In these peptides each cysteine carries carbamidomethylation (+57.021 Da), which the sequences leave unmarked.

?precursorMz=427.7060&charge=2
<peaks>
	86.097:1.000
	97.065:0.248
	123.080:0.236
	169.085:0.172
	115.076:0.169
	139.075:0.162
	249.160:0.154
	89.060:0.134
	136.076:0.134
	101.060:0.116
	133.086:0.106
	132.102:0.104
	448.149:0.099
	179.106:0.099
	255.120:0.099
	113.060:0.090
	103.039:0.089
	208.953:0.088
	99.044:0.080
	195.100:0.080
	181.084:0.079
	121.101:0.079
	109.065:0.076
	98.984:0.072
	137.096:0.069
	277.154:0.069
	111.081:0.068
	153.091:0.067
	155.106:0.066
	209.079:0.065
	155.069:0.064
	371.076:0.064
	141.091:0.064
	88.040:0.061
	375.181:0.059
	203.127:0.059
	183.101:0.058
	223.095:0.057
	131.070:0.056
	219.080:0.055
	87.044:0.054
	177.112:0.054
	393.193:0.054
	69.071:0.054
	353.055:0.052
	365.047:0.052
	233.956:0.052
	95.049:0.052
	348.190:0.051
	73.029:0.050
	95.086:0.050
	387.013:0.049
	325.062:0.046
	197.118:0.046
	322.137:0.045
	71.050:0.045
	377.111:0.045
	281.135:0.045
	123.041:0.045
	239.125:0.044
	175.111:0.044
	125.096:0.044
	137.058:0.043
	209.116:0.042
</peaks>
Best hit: LYAM[Oxidation]NNI (fair, 80%)
Peak labels:
ion	m/z
imm(L/I)	86.097
a2	249.160
imm(Y)	136.076
y1	132.102
b2	277.154
b3	348.190

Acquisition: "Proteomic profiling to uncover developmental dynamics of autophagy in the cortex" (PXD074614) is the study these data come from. Taxonomy: Mus musculus. Conditions of this sample: material: cortical synaptosomes; genotype: wild type; time: postnatal day 5. Cleavage enzyme: trypsin. The instrument used was Q Exactive.